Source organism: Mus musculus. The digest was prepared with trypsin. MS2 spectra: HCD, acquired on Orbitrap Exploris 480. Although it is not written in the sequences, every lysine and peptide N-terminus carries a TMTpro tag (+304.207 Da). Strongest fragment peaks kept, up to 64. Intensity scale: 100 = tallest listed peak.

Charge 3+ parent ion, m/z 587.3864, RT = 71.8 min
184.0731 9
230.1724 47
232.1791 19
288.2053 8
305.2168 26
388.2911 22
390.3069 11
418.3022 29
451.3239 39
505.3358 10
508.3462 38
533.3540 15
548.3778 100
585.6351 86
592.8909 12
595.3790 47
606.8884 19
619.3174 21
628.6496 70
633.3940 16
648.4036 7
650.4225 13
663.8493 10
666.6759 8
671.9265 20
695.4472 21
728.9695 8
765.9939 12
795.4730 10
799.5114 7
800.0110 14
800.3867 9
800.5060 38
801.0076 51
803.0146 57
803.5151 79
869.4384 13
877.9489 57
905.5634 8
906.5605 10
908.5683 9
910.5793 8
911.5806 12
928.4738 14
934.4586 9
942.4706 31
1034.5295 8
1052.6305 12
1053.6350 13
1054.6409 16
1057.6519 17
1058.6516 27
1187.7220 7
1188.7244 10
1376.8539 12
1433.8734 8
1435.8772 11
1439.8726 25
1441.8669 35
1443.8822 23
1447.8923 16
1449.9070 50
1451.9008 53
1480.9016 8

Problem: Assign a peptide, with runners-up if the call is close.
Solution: LSQKFPK [almost certain, 99%]

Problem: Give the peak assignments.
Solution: 305.2168 whole tag; 390.3069 a1; 418.3022 b1; 451.3239 y1; 505.3358 b2; 533.3540 b4++; 548.3778 y2; 606.8884 b5++; 633.3940 b3; 671.9265 y6++; 695.4472 y3

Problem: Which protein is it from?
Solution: Albumin (ALB, P02769, Bos taurus), residues 242 to 248.